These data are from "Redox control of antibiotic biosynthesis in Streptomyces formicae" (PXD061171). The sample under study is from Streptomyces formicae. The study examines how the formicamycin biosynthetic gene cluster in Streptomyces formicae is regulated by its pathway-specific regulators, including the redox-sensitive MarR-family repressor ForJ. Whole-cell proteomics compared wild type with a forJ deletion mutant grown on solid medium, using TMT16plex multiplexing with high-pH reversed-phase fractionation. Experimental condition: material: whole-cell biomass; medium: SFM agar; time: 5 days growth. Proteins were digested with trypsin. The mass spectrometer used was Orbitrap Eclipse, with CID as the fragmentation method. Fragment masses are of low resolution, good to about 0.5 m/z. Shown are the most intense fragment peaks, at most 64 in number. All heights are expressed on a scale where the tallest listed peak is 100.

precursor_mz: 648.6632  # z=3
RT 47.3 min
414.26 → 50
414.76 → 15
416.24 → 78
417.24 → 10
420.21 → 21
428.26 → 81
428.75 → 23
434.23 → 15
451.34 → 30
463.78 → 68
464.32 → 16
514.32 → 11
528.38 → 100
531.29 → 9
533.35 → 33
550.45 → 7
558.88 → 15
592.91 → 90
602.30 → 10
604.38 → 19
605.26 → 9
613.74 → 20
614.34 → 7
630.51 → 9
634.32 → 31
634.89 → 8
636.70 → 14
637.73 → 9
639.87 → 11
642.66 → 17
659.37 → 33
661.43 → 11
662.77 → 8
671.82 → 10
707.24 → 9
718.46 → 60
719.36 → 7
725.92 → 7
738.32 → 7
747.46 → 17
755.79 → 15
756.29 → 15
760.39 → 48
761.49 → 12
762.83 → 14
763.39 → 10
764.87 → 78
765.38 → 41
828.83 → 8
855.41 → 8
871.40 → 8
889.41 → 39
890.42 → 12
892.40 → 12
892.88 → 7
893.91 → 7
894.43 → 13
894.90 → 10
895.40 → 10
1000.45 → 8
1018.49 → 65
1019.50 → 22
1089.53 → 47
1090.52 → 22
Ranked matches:
1. [TMTpro]-DALGGHAEETGADAGLR - 0.99
Modified residues: a TMTpro tag on the N-terminus
Monoisotopic mass: 1942.9669 Da
Mass error: +0.4 ppm
Matched intensity: 68%
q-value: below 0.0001
Protein match: Zinc finger CGNR domain-containing protein (KY5_0452c, A0A291Q166)
Order not fixed by the main ion series: A2-L3, A14-G15, L16-R17
Peak identities:
* 528.38 = b8^2
* 592.91 = b9^2
* 428.26 = b6^2
* 764.87 = b13^2
* 416.24 = y4
* 463.78 = b7^2
* 1018.49 = y10
* 718.46 = b5
* 760.39 = y8
* 1089.53 = y11
* 889.41 = y9
* 659.37 = y7
* 1019.50 = y10 iso1
* 1090.52 = y11 iso1
* 420.21 = b1
* 613.74 = y12^2
* 604.38 = b3
* 762.83 = y16^2
* 890.42 = y9 iso1
* 761.49 = y8 iso1
* 514.32 = y5-17
* 661.43 = b4
* 417.24 = y4 iso1
* 602.30 = y6
* 671.82 = b11^2
* 531.29 = y5
* 605.26 = b3 iso1
* 828.83 = b15^2
* 855.41 = b6
* 1000.45 = y10-18
* 871.40 = y9-18
* 719.36 = b5 iso1